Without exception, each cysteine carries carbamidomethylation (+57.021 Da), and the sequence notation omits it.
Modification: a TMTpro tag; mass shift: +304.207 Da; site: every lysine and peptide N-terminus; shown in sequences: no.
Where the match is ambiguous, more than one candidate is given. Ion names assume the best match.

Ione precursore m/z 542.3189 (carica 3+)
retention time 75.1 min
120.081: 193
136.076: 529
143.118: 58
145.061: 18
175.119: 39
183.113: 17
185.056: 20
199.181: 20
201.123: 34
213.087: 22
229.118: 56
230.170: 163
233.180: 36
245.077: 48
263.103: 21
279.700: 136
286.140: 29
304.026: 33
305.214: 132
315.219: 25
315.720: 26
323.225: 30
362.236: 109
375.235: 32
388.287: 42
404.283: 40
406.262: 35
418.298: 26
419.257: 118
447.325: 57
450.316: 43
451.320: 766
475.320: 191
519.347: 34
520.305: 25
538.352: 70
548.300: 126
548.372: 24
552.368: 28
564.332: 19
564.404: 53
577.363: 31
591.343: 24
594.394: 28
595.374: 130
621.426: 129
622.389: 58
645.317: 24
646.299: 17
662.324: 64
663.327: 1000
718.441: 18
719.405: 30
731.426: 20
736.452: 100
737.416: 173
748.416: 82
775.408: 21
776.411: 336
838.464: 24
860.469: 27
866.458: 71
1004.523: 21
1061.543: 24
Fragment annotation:
| m/z | ion |
|---|---|
| 451.320 | y1 |
| 564.404 | y2 |
| 621.426 | y3 |
| 736.452 | y4 |
| 419.257 | b1 |
| 548.300 | b2 |
| 663.327 | b3 |
| 776.411 | b4 |
| 1004.523 | b6 |
| 1061.543 | b7 |
| 718.441 | y4-H2O |
| 645.317 | b3-H2O |
| 646.299 | b3-NH3 |
| 520.305 | a2 |
| 748.416 | a4 |
| 201.123 | int DL-CO |
| 229.118 | int DL |
| 245.077 | int ED |
| 286.140 | int IN(deam)G |
| 305.214 | intact tag |
Sequence: NEDLIN(deam)GIK (almost certain, 99%)
Chemical formula: C59[13C]14H123N13[15N]4O23 | Calculated monoisotopic mass: 1623.9329 Da | Mass error: +1.2 ppm | Matched intensity: 52% | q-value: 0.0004

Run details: Derived from Rattus norvegicus. Sample conditions: strain: Wistar (RjHan:WI), male; material: liver; fraction: 2. Proteins were subjected to digestion with trypsin. Tandem mass spectra were obtained on Q Exactive HF by means of HCD fragmentation.